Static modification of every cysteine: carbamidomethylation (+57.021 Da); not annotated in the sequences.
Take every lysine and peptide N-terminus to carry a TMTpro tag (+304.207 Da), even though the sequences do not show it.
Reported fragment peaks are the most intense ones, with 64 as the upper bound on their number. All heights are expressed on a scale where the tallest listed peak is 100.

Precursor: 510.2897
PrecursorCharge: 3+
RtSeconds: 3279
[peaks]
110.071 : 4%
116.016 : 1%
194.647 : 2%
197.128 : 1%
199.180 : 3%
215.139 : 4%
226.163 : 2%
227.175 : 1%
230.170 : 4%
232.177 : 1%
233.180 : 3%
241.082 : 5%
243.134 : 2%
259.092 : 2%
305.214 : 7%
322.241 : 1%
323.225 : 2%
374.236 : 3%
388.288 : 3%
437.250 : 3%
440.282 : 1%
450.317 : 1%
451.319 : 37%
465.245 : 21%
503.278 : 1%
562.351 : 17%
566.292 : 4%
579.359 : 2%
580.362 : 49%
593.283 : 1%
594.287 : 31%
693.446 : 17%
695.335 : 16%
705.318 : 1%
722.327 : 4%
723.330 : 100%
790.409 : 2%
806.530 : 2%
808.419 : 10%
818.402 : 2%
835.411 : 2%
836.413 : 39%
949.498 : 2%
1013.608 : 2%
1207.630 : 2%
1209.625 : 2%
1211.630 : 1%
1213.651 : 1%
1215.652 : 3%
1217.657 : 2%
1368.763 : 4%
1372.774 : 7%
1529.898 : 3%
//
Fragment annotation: 199.180 (internal-LL-CO), 215.139 (internal-EL-CO), 226.163 (y1²⁺), 227.175 (internal-LL), 241.082 (internal-EE-H2O), 243.134 (internal-EL), 259.092 (internal-EE), 305.214 (intact tag), 437.250 (a1), 451.319 (y1), 465.245 (b1), 562.351 (y2-H2O), 566.292 (a2), 580.362 (y2), 594.287 (b2), 693.446 (y3), 695.335 (a3), 705.318 (b3-H2O), 723.330 (b3), 806.530 (y4), 808.419 (a4), 818.402 (b4-H2O), 836.413 (b4), 949.498 (b5)
Interpretation: CEELLEK (0.90) / CEELIEK (0.10)
I/L variants: identical fragment masses.
PTMs: only the fixed ones
Molecular formula: C54[13C]14H115N11[15N]4O21S
Calculated mass: 1527.8464 Da
Precursor mass error: +0.6 ppm
Bonds covered: 6 of 6
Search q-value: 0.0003
Observed mass: 1527.847 Da

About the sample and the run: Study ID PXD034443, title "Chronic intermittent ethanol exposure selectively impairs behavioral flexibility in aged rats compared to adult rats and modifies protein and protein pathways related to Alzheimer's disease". Sample species: Rattus norvegicus. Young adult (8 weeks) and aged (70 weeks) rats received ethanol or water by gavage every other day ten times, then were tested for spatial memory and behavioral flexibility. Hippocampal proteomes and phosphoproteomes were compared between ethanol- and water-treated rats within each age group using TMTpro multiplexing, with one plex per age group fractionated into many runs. Protease: trypsin. The spectra were recorded on Q Exactive HF.